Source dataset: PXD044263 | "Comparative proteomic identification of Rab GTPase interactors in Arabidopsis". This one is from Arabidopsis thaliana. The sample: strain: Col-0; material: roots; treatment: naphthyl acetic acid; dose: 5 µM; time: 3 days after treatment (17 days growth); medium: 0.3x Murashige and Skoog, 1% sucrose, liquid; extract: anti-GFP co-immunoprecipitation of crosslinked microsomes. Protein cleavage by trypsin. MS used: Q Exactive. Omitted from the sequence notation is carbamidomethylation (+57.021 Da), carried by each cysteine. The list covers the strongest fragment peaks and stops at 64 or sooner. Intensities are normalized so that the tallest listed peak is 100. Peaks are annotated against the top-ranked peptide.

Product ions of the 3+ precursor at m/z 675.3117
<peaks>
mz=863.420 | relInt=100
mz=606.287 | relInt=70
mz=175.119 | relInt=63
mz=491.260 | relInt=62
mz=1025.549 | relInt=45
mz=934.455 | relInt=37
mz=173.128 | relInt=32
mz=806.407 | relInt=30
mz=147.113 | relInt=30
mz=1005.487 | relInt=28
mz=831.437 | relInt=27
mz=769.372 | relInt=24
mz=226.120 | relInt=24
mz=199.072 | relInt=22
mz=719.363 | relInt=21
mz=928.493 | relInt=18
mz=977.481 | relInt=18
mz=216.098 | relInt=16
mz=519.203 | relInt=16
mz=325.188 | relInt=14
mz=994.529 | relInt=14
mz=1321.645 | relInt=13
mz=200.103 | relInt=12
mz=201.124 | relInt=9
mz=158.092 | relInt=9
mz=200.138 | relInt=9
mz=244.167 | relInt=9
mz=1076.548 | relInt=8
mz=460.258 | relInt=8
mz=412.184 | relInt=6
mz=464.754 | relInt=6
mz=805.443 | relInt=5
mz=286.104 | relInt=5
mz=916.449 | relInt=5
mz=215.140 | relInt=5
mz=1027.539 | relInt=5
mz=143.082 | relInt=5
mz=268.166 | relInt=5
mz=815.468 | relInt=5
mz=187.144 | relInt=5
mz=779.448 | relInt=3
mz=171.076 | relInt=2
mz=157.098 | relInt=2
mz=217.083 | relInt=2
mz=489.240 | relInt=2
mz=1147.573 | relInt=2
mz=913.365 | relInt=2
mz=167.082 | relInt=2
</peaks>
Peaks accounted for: y1 = 175.119, y5 = 491.260, y6 = 606.287, y7 = 719.363, y8 = 806.407, y9 = 863.420, y10 = 934.455, y11 = 1005.487, y12 = 1076.548, y13 = 1147.573, y15 = 1321.645, b2 = 217.083, b5 = 519.203, y1-NH3 = 158.092, y10-H2O = 916.449, b2-H2O = 199.072, b3-H2O = 286.104, internal AA = 143.082, internal SI-CO = 173.128, internal AAG = 200.103, internal SI = 201.124, internal NT = 216.098
Peptide call: (ac)-SSSNTPSSSAAAAGSIDSSAAR
Confidence: firm
Modified residues: acetylation on the N-terminus
Intensity explained: 66%
Cleavages seen: 13 of 21
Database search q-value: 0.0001
Neutral mass: 2022.913 Da
Order not shown by the fragments: S1-S2, S3-T5, P6-S7, S18-A21